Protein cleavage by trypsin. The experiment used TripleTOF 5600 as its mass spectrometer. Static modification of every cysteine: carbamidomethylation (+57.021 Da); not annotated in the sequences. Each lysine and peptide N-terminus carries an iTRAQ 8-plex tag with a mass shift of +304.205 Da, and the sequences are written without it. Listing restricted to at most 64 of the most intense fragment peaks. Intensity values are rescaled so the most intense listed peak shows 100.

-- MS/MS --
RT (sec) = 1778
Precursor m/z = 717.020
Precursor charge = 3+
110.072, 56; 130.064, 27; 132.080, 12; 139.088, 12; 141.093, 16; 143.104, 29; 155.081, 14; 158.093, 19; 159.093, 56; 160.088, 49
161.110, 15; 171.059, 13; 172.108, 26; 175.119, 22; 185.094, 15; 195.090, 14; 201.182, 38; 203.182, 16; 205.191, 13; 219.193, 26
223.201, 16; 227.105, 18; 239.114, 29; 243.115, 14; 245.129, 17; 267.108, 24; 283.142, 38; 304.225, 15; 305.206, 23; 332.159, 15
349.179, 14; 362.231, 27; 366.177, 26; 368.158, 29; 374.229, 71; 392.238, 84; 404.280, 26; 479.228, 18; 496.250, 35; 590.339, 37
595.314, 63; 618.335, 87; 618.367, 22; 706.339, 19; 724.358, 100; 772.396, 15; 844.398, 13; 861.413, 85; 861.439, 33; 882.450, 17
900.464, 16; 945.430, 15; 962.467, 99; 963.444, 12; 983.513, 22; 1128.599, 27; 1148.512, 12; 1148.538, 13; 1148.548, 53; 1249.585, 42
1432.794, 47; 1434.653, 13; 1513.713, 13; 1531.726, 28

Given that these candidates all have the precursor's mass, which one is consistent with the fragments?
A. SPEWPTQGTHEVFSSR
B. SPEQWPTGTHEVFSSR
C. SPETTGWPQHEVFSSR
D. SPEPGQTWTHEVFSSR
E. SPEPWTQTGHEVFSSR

D = SPEPGQTWTHEVFSSR. b and y ion matches: 10 for A, 10 for B, 9 for C, 14 for D and 10 for E.

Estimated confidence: 99%
Peak assignments: 175.119 [y1], 349.179 [y3], 496.250 [y4], 595.314 [y5], 724.358 [y6], 861.413 [y7], 962.467 [y8], 1148.548 [y9], 1249.585 [y10], 1434.653 [y12], 1531.726 [y13], 392.238 [b1], 618.335 [b3], 772.396 [b5], 900.464 [b6], 158.093 [y1-17], 245.129 [y2-17], 332.159 [y3-17], 479.228 [y4-17], 706.339 [y6-18], 844.398 [y7-17], 945.430 [y8-17], 1513.713 [y13-18], 882.450 [b6-18], 983.513 [b7-18], 590.339 [a3], 155.081 [internal PG], 239.114 [internal TH], 267.108 [internal HE], 110.072 [Imm-H], 159.093 [Imm-W]